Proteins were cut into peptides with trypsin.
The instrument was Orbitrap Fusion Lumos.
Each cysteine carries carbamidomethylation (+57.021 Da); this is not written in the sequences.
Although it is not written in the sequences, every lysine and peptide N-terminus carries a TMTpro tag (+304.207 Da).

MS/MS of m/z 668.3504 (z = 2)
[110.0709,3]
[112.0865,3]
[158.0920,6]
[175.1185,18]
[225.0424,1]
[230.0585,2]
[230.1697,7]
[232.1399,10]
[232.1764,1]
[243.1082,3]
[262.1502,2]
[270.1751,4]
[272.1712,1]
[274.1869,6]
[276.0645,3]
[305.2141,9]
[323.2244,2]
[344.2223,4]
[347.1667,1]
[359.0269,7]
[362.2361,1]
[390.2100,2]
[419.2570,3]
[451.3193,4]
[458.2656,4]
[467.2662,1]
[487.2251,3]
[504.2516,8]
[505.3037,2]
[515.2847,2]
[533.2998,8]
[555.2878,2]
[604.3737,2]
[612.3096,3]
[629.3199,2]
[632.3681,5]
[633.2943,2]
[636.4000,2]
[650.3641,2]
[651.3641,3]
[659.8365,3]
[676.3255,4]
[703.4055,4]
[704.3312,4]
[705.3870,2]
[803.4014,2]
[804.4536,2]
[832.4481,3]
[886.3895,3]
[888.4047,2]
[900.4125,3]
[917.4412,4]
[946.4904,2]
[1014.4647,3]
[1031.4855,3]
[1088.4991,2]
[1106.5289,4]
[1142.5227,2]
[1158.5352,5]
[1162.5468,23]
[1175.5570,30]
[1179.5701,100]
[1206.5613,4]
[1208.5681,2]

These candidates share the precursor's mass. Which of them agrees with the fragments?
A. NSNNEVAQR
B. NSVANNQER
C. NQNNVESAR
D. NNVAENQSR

The answer is D. Tally of matched b and y ions: 3 for A, 3 for B, 3 for C and 14 for D.

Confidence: very high, 99%
Fragment annotation:
175.1185: y1
262.1502: y2
390.2100: y3
504.2516: y4
633.2943: y5
704.3312: y6
803.4014: y7
917.4412: y8
419.2570: b1
533.2998: b2
632.3681: b3
703.4055: b4
832.4481: b5
946.4904: b6
158.0920: y1-NH3
487.2251: y4-NH3
900.4125: y8-NH3
515.2847: b2-H2O
505.3037: a2
604.3737: a3
804.4536: a5
659.8365: precursor-NH3^2+
112.0865: imm(R-NH3)
305.2141: tag ion